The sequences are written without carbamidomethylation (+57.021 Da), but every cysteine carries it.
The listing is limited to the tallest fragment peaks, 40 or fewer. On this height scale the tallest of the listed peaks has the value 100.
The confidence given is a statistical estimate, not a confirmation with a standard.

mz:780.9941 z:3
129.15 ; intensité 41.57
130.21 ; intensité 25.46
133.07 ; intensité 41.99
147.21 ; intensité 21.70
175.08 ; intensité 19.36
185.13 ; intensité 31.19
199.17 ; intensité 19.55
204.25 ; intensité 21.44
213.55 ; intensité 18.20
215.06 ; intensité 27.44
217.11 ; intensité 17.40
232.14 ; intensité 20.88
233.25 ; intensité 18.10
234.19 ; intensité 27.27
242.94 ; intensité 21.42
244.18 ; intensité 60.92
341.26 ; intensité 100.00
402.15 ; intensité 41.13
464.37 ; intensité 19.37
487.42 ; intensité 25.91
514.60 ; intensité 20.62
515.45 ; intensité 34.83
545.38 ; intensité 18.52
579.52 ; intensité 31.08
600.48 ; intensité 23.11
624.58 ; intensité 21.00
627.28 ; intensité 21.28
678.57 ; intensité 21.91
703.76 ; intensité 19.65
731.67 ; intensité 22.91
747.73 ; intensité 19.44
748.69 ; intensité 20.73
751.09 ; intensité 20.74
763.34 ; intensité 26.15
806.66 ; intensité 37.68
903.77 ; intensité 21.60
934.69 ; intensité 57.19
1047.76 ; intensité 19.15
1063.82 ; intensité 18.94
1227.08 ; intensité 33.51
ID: ACPTGLLCCSASCGN[+0.9840]VCMPPK 0.85
Molecular formula: C92H153N27O32S6
Explained intensity: 35%
Bond coverage: 10 of 20
Species: Sus scrofa
Measured neutral mass: 2339.960 Da
Fragment matches:
129.15 ; intensité 41.57 "y1-H2O"
130.21 ; intensité 25.46 "unknown"
133.07 ; intensité 41.99 "unknown"
147.21 ; intensité 21.70 "y1"
175.08 ; intensité 19.36 "unknown"
185.13 ; intensité 31.19 "unknown"
199.17 ; intensité 19.55 "unknown"
204.25 ; intensité 21.44 "a2"
213.55 ; intensité 18.20 "unknown"
215.06 ; intensité 27.44 "unknown"
217.11 ; intensité 17.40 "unknown"
232.14 ; intensité 20.88 "b2"
233.25 ; intensité 18.10 "unknown"
234.19 ; intensité 27.27 "unknown"
242.94 ; intensité 21.42 "unknown"
244.18 ; intensité 60.92 "y2"
341.26 ; intensité 100.00 "y3"
402.15 ; intensité 41.13 "unknown"
464.37 ; intensité 19.37 "unknown"
487.42 ; intensité 25.91 "b5"
514.60 ; intensité 20.62 "unknown"
515.45 ; intensité 34.83 "unknown"
545.38 ; intensité 18.52 "unknown"
579.52 ; intensité 31.08 "unknown"
600.48 ; intensité 23.11 "b6"
624.58 ; intensité 21.00 "unknown"
627.28 ; intensité 21.28 "unknown"
678.57 ; intensité 21.91 "unknown"
703.76 ; intensité 19.65 "unknown"
731.67 ; intensité 22.91 "y6"
747.73 ; intensité 19.44 "unknown"
748.69 ; intensité 20.73 "b14²⁺"
751.09 ; intensité 20.74 "unknown"
763.34 ; intensité 26.15 "unknown"
806.66 ; intensité 37.68 "unknown"
903.77 ; intensité 21.60 "y8"
934.69 ; intensité 57.19 "unknown"
1047.76 ; intensité 19.15 "unknown"
1063.82 ; intensité 18.94 "y9"
1227.08 ; intensité 33.51 "unknown"

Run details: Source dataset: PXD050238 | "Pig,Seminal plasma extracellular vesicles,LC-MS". Source organism: Sus scrofa domesticus. Sample conditions: strain: Yorkshire; material: seminal plasma extracellular vesicles; extract: ultracentrifugation-isolated vesicles, urea lysis, FASP trypsin digest. Proteins were proteolysed with trypsin. The fragmentation method was HCD, and the measurements were made on Orbitrap Fusion. Expect fragment mass errors of up to 0.5 m/z.